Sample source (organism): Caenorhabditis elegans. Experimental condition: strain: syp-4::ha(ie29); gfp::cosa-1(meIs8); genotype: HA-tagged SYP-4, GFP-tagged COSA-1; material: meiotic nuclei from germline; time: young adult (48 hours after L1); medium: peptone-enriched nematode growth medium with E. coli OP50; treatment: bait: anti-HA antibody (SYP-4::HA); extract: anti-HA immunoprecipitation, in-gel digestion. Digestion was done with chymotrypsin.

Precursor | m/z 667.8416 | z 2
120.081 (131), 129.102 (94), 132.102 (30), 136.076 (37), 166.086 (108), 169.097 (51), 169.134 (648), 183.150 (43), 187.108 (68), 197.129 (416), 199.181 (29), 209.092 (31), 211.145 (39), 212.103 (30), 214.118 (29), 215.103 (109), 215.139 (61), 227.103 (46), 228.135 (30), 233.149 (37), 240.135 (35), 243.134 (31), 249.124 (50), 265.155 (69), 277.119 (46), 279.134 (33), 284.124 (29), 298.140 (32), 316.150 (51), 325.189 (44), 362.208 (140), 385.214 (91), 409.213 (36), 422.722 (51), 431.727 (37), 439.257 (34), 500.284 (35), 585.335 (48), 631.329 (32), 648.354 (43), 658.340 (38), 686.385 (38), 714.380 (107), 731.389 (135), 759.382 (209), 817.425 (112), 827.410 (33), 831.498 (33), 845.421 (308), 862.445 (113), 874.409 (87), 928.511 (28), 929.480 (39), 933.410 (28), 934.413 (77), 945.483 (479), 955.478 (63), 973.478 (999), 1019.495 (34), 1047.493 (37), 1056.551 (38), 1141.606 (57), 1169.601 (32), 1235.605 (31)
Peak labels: {"Imm-F": 120.081, "y1": 166.086, "a2": 187.108, "b2": 215.103, "y2": 265.155, "b3-H2O": 298.140, "b3": 316.150, "internal-QPV": 325.189, "y3": 362.208, "internal-TLRE": 500.284, "b5": 585.335, "a6": 686.385, "b6": 714.380, "a7": 817.425, "b7-H2O": 827.410, "b7": 845.421, "a8": 945.483, "b8": 973.478, "a10": 1141.606, "b10": 1169.601, "y10": 1235.605}
Assignment: VDTLREMQPVF (very strong, 99%)
PTMs: none
Molecular formula: C59H95N15O18S
Calculated monoisotopic mass: 1333.6700 Da
Mass error: -1.0 ppm
Share of listed intensity explained: 49%
Protein's organism: Caenorhabditis elegans
Order not shown by the fragments: L4-R5